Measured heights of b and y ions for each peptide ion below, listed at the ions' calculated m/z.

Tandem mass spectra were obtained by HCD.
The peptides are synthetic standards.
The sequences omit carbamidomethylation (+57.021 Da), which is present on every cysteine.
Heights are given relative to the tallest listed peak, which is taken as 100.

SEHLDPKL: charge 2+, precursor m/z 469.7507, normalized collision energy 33
-----
132.102: 7 = y1
217.082: 3 = b2
260.197: 31 = y2
291.630: 1 = b5 2+
354.141: 55 = b3
357.250: 78 = y3
361.713: 4 = y6 2+
404.203: 2 = b7 2+
467.225: 16 = b4
472.277: 2 = y4
582.252: 100 = b5
585.361: 3 = y5
679.305: 4 = b6
722.420: 5 = y6
807.400: 2 = b7
-----

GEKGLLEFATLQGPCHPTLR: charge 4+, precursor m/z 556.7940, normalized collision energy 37
-----
175.119: 20 = y1
187.071: 6 = b2
243.140: 9 = b5 2+
243.655: 4 = y4 2+
288.203: 3 = y2
294.153: 2 = y7 3+
312.185: 9 = y5 2+
315.166: 3 = b3
364.203: 2 = b7 2+
372.188: 6 = b4
389.251: 7 = y3
392.200: 4 = y6 2+
440.727: 15 = y7 2+
469.237: 46 = y8 2+
485.272: 19 = b5
486.303: 100 = y4
533.267: 12 = y9 2+
589.809: 15 = y10 2+
598.356: 20 = b6
623.362: 31 = y5
640.332: 13 = y11 2+
675.851: 7 = y12 2+
727.398: 32 = b7
783.393: 11 = y6
801.403: 1 = b15 2+
870.448: 2 = y15 2+
874.467: 9 = b8
880.446: 27 = y7
937.467: 57 = y8
945.504: 4 = b9
1046.552: 2 = b10
1065.526: 15 = y9
1178.610: 2 = y10
-----

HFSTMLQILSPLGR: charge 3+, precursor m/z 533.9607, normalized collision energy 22
-----
175.119: 2 = y1
221.642: 13 = y4 2+
232.140: 1 = y2
265.158: 6 = y5 2+
285.135: 2 = b2
321.700: 5 = y6 2+
345.224: 2 = y3
359.173: 26 = b6 2+
378.242: 4 = y7 2+
423.202: 27 = b7 2+
442.277: 50 = y4
473.214: 3 = b4
479.744: 45 = b8 2+
529.309: 100 = y5
536.286: 14 = b9 2+
579.802: 11 = b10 2+
604.255: 39 = b5
642.393: 78 = y6
717.339: 22 = b6
755.477: 33 = y7
845.397: 69 = b7
883.536: 7 = y8
958.482: 30 = b8
1071.566: 3 = b9
-----

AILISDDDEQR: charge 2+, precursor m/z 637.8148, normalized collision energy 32
-----
175.119: 5 = y1
185.128: 45 = b2
298.213: 34 = b3
303.178: 6 = y2
432.220: 10 = y3
489.212: 2 = y8 2+
547.247: 12 = y4
662.274: 15 = y5
777.301: 18 = y6
864.333: 100 = y7
977.417: 45 = y8
1090.501: 29 = y9
-----

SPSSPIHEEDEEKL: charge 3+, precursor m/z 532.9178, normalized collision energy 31
-----
132.102: 10 = y1
185.092: 66 = b2
260.197: 23 = y2
272.124: 11 = b3
353.680: 5 = b7 2+
359.156: 5 = b4
389.239: 11 = y3
418.201: 2 = b8 2+
514.730: 21 = y8 2+
518.282: 7 = y4
540.236: 5 = b10 2+
569.293: 3 = b6
571.272: 3 = y9 2+
604.757: 5 = b11 2+
619.799: 57 = y10 2+
633.309: 7 = y5
663.315: 33 = y11 2+
669.278: 3 = b12 2+
706.831: 100 = y12 2+
755.357: 13 = y13 2+
762.352: 8 = y6
891.394: 13 = y7
1028.453: 13 = y8
1141.537: 2 = y9
1238.590: 3 = y10
-----

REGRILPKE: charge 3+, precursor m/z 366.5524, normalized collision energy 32
-----
148.060: 51 = y1
250.140: 69 = b4 2+
276.155: 5 = y2
286.151: 4 = b2
306.682: 52 = b5 2+
343.172: 4 = b3
363.224: 100 = b6 2+
373.208: 5 = y3
411.751: 14 = b7 2+
475.798: 37 = b8 2+
499.274: 3 = b4
612.358: 2 = b5
-----

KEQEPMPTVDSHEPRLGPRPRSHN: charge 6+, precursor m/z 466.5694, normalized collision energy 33
-----
133.061: 18 = y1
258.145: 4 = b2
270.120: 3 = y2
306.653: 12 = b5 2+
386.203: 14 = b3
429.578: 44 = y11 3+
460.744: 1 = y8 2+
472.592: 4 = y12 3+
515.246: 98 = b4
518.278: 7 = y13 3+
547.289: 56 = y14 3+
585.631: 41 = y15 3+
610.306: 5 = y5
612.299: 37 = b5
618.654: 60 = y16 3+
643.863: 11 = y11 2+
652.337: 100 = y17 3+
684.688: 13 = y18 3+
743.339: 4 = b6
820.430: 2 = y14 2+
877.943: 2 = y15 2+
-----

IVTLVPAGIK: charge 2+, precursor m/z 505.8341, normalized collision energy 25
-----
213.160: 38 = b2
314.207: 11 = b3
399.758: 6 = y8 2+
427.292: 4 = b4
449.292: 2 = y9 2+
485.308: 25 = y5
526.360: 2 = b5
584.377: 19 = y6
697.461: 13 = y7
798.508: 100 = y8
897.577: 7 = y9
-----

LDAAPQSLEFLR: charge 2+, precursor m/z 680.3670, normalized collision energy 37
-----
175.119: 17 = y1
229.118: 94 = b2
288.203: 4 = y2
300.155: 70 = b3
371.193: 3 = b4
435.271: 14 = y3
495.274: 16 = y8 2+
564.314: 9 = y4
677.398: 9 = y5
764.430: 42 = y6
892.489: 20 = y7
989.541: 100 = y8
1060.579: 7 = y9
1131.616: 7 = y10
1246.643: 4 = y11
-----

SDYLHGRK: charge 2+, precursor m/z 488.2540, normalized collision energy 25
-----
147.113: 6 = y1
203.066: 7 = b2
249.151: 10 = y4 2+
305.693: 8 = y5 2+
360.235: 30 = y3
366.130: 45 = b3
387.224: 100 = y6 2+
415.201: 6 = b7 2+
444.738: 10 = y7 2+
497.294: 68 = y4
610.378: 23 = y5
616.273: 12 = b5
773.442: 9 = y6
829.395: 3 = b7
-----

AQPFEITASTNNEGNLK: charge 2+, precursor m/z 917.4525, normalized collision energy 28
-----
147.113: 5 = y1
200.103: 27 = b2
260.197: 4 = y2
297.156: 2 = b3
431.261: 9 = y4
444.224: 3 = b4
560.304: 5 = y5
573.267: 10 = b5
674.347: 5 = y6
686.351: 10 = b6
769.378: 3 = y14 2+
787.398: 5 = b7
788.390: 11 = y7
817.905: 100 = y15 2+
858.436: 4 = b8
889.437: 18 = y8
976.469: 53 = y9
1047.506: 44 = y10
1148.554: 85 = y11
1261.638: 35 = y12
1390.681: 23 = y13
1537.749: 5 = y14
1634.802: 22 = y15
-----

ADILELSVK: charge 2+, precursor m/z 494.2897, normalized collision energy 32
-----
147.113: 10 = y1
187.071: 21 = b2
246.181: 9 = y2
300.155: 18 = b3
333.213: 21 = y3
344.716: 1 = y6 2+
401.258: 3 = y7 2+
413.239: 2 = b4
446.297: 24 = y4
575.340: 61 = y5
688.424: 100 = y6
801.508: 32 = y7
916.535: 13 = y8
-----